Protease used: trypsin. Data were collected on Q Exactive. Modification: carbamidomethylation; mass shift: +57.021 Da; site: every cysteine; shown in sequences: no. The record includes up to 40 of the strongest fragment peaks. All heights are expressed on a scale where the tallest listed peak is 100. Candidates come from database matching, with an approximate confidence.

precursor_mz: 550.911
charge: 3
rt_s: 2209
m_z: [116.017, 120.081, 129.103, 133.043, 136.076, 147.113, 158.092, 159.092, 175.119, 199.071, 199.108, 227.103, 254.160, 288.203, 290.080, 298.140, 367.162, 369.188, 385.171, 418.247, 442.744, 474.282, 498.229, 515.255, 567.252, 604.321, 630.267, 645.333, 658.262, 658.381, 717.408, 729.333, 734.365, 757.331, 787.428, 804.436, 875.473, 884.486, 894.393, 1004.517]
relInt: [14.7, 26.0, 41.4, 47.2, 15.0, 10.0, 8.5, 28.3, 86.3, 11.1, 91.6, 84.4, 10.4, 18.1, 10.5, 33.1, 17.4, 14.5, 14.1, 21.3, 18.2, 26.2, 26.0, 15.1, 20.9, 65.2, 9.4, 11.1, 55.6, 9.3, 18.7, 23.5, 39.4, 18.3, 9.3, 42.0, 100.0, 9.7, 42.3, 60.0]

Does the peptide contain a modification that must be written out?
None.

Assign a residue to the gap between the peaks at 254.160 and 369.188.
The gap is 115.028, which matches aspartate (D), residue mass 115.027.

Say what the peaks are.
175.119: y1+
288.203: y2+
474.282: y3+
734.365: y5+
894.393: y6+
254.160: b2+
369.188: b3+
498.229: b4+
658.262: b5+
757.331: b6+
158.092: y1-NH3+
630.267: a5+
729.333: a6+
133.043: immonium C(cam)
159.092: immonium W

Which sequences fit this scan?
RPDECVCEMWLR - 99%

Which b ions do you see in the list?
b2, b3, b4, b5 and b6.

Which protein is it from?
Uncharacterized protein (MXAN_2569, Q1D985), residues 169 to 180.

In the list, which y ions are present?
y1, y2, y3, y5 and y6.

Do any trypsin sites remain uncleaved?
No, none.